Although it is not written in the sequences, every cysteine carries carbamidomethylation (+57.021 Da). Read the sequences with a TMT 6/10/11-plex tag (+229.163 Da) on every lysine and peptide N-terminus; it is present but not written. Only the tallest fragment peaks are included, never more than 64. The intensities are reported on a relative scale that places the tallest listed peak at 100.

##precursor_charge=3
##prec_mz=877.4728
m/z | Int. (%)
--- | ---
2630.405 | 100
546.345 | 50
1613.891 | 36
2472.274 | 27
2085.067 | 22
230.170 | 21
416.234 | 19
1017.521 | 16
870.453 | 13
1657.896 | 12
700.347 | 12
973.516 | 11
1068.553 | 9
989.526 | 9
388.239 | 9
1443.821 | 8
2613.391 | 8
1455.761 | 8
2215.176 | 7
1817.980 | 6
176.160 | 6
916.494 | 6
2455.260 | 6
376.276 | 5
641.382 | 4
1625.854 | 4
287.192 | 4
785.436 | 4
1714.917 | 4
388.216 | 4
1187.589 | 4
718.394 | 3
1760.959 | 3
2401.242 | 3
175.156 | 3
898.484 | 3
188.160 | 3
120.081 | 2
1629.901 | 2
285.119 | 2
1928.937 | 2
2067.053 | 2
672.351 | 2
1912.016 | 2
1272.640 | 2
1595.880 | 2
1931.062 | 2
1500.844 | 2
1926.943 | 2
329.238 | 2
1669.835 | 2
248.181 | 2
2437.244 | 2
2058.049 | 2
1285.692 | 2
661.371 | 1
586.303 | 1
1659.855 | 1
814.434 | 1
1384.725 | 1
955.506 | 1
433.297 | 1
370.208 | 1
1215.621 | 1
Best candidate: GEP(ox)GNIGFP(ox)GP(ox)KGPTGDP(ox)GK, 0.75
Peaks accounted for:
  120.081 F immonium
  230.170 cleaved tag
  285.119 internal P(ox)GN
  287.192 b1
  376.276 y1
  388.239 a2
  416.234 b2
  433.297 y2
  546.345 y3
  586.303 b4
  641.382 internal P(ox)GP(ox)K
  661.371 y4
  672.351 a5
  700.347 b5
  718.394 y5
  870.453 b7
  898.484 y7-H2O
  916.494 y7
  955.506 y8-H2O
  973.516 y8
  989.526 a8
  1017.521 b8
  1187.589 b10
  1443.821 y10
  1500.844 y11
  1595.880 y12-H2O
  1613.891 y12
  1629.901 a12
  1657.896 b12
  1714.917 b13
  1760.959 y13
  1817.980 y14
  1931.062 y15
  2067.053 b17-H2O
  2085.067 b17
  2215.176 y18
  2630.405 parent

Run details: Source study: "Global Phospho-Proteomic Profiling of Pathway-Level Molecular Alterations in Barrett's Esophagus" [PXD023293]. The sample derives from Homo sapiens. Experimental condition: material: esophageal biopsy; multiplexed: Barrett's esophagus, paired adjacent normal and non-Barrett's control biopsies. Proteins were digested with trypsin. The instrument in this experiment was Q Exactive HF-X. Fragment peaks have been charge-reduced to 1+ wherever their charge could be determined.